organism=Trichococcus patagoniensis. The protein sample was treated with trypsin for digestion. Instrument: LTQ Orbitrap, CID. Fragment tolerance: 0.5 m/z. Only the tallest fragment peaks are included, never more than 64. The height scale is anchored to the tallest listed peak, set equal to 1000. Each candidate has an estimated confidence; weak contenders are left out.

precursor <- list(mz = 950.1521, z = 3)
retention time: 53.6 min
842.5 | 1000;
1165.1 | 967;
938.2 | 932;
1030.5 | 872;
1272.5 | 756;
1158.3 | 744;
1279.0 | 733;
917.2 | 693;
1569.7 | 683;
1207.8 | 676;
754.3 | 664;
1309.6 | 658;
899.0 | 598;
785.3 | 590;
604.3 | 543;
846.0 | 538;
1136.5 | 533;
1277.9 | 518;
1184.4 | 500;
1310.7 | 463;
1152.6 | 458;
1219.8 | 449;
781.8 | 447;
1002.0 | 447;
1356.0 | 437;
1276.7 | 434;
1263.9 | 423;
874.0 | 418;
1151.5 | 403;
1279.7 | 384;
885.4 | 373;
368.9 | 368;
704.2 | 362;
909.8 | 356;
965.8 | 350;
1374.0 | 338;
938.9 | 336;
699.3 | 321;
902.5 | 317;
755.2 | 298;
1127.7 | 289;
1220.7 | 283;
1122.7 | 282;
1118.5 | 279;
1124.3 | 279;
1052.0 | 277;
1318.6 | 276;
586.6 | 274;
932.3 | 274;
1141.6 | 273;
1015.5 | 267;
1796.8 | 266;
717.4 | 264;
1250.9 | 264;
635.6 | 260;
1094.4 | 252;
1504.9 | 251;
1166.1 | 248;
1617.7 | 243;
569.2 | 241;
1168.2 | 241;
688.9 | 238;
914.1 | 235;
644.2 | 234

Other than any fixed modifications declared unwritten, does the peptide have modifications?
Reportable modification: yes; carbamidomethylation on C6.

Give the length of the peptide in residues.
It has 26 residues.

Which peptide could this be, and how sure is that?
FLFADC(cam)AININPNAQELAEIAVESAK
Confidence in the match: almost certain
Lower-ranked matches: none in contention

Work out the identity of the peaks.
| m/z | ion |
|---|---|
| 842.5 | y16²⁺ |
| 938.2 | b8 |
| 1030.5 | y10 |
| 1272.5 | b23²⁺ |
| 1158.3 | b21²⁺ |
| 917.2 | y9 |
| 1569.7 | y15 |
| 1207.8 | b22²⁺ |
| 754.3 | b6 |
| 899.0 | y17²⁺ |
| 785.3 | y15²⁺ |
| 604.3 | y6 |
| 781.8 | b14²⁺ |
| 1002.0 | b18²⁺ |
| 909.8 | b16²⁺ |
| 755.2 | b6+i |
| 1127.7 | y21²⁺ |
| 1122.7 | b20²⁺ |
| 1141.6 | y11-H2O |
| 1796.8 | y17 |
| 717.4 | y7 |
| 688.9 | b12²⁺ |
| 644.2 | y12²⁺ |

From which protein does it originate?
Phosphate acetyltransferase (C8U37_12332, A0A2T5IBR3), residues 198 to 223.

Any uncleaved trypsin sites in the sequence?
Missed sites: 0.

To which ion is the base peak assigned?
Assignment for m/z 842.5: y16²⁺, i.e. the last 16 residues (NPNAQELAEIAVESAK), charge 2+.